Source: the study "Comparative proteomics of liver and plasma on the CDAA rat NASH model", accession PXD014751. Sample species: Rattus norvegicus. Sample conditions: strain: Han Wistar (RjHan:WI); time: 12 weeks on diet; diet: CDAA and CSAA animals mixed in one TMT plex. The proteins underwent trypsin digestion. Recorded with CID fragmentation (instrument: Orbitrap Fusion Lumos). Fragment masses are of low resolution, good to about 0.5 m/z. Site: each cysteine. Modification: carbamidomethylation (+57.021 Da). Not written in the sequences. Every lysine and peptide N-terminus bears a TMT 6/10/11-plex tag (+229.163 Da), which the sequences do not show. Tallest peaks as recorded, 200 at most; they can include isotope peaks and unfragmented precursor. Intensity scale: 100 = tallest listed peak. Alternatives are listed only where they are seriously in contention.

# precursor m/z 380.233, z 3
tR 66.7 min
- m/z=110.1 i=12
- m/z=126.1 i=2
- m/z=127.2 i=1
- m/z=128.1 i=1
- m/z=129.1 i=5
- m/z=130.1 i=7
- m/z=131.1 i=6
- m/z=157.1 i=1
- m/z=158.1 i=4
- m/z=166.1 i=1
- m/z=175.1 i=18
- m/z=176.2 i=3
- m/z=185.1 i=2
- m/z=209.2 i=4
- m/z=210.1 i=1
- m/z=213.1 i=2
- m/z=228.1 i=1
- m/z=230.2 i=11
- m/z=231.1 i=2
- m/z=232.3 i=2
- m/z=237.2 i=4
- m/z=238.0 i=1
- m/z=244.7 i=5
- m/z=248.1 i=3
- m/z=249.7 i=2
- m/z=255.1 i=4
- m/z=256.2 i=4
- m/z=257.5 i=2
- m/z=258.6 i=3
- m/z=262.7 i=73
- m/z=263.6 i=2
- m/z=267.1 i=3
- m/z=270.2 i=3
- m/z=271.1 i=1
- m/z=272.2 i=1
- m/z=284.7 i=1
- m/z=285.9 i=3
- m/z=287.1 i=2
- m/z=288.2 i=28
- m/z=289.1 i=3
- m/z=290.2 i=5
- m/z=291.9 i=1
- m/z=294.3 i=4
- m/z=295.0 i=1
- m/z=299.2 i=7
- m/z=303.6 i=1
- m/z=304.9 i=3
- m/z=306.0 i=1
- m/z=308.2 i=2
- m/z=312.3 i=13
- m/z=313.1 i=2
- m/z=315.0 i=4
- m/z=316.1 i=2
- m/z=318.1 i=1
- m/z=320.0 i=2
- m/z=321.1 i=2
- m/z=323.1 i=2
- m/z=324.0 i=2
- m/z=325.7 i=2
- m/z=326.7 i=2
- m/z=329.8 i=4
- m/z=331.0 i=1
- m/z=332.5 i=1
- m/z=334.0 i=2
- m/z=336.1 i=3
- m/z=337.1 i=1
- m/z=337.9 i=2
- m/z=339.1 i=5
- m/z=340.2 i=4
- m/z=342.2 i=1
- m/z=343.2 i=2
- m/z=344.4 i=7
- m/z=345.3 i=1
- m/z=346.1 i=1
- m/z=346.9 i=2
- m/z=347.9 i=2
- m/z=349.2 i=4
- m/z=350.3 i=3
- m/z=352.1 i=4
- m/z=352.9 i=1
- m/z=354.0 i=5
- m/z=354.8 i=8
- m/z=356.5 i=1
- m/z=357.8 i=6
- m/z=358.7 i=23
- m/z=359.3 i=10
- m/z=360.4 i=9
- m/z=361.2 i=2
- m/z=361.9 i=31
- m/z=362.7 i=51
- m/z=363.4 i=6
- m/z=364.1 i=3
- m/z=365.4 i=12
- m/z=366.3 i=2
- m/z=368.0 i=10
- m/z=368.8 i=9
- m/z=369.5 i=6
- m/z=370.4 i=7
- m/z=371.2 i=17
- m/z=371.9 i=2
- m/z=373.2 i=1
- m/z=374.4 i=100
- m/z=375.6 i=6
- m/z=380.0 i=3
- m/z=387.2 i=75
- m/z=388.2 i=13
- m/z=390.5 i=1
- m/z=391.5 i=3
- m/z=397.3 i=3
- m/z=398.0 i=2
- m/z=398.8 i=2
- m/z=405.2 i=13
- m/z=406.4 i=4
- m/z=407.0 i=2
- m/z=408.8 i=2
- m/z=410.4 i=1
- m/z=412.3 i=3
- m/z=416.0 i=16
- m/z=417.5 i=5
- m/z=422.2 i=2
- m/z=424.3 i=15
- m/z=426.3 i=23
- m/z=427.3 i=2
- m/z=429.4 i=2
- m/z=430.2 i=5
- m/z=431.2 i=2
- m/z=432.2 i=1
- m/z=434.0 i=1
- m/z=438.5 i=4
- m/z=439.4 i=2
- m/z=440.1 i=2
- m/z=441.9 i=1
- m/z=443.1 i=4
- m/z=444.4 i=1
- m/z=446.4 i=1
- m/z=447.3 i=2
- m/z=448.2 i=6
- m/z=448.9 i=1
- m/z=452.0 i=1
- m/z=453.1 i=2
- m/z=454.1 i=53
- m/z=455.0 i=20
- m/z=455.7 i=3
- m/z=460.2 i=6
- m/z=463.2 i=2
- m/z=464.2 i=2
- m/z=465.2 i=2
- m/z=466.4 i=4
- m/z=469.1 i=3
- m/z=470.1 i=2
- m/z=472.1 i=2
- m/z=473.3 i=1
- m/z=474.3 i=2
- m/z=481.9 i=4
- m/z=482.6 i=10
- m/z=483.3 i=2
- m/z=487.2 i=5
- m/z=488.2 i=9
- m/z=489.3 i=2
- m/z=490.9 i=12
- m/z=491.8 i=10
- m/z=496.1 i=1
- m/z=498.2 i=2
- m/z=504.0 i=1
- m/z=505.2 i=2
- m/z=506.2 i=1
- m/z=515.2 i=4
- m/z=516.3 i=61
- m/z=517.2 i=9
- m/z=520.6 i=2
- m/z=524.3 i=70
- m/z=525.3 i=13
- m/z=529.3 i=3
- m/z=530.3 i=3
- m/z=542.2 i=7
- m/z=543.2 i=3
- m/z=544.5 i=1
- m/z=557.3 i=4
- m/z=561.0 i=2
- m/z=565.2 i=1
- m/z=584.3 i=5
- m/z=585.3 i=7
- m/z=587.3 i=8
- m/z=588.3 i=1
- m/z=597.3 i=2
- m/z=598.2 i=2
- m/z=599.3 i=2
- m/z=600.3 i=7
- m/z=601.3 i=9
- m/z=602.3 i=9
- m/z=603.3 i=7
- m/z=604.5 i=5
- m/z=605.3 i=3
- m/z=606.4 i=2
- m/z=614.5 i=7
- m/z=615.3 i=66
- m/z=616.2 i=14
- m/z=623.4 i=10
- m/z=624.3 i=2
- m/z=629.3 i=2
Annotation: y1 +R (175.1); y2 +I (288.2); y3 +V (387.2); y4 +H (524.3); y4^2 (262.7); y5 +V (623.4); y5^2 (312.3); b3 +GTQ (516.3); b4 +V (615.3); b6^2 +HV (426.3); a3 (488.2); prec-H2O^3 (374.4); imm. H (110.1); b3 isotope (517.2); y4 isotope (525.3); b4 isotope (616.2); y5 isotope (624.3)
Potential peptides:
1. GTQVHVIR - secure
Modifications: only the fixed ones
Elemental formula: C47[13C]4H88N15[15N]O13
Explained intensity: 42%
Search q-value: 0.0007
Stretches of unproven order: G1-Q3